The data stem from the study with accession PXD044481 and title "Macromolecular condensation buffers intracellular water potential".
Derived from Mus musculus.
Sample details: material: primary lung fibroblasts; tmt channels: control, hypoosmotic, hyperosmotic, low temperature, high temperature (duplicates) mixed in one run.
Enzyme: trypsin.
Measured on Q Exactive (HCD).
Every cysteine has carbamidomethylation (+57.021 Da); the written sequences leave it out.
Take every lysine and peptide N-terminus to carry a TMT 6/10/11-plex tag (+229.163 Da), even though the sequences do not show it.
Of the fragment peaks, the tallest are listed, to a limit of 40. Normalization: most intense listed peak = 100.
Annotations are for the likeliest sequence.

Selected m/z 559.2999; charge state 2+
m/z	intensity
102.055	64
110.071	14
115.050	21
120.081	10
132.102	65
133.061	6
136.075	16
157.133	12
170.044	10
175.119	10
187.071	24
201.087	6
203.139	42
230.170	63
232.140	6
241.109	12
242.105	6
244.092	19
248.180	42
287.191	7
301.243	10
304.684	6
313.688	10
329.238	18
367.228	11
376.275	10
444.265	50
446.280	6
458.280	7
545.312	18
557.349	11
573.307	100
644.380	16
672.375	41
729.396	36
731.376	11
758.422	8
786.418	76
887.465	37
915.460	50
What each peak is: 132.102 [y1 +L]; 203.139 [y2 +A]; 329.238 [b1 +V]; 444.265 [b2 +D]; 573.307 [b3 +E]; 672.375 [b4 +V]; 729.396 [b5 +G]; 786.418 [b6 +G]; 915.460 [b7 +E]; 301.243 [a1]; 545.312 [a3]; 644.380 [a4]; 758.422 [a6]; 887.465 [a7]; 115.050 [GG internal]; 187.071 [GE internal]; 201.087 [EA internal]; 244.092 [GGE internal]; 102.055 [Imm-E]; 230.170 [intact tag]
Shortlist:
1. VDEVGGEAL | 0.99
Modifications: only the fixed ones | Elemental formula: C45[13C]4H81N10[15N]O18 | Mass error: -1.2 ppm | Share of listed intensity explained: 77% | Bonds covered: 8 of 8 | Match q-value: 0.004 | Cleavage: one end was not made by the enzyme | Stretches of unproven order: none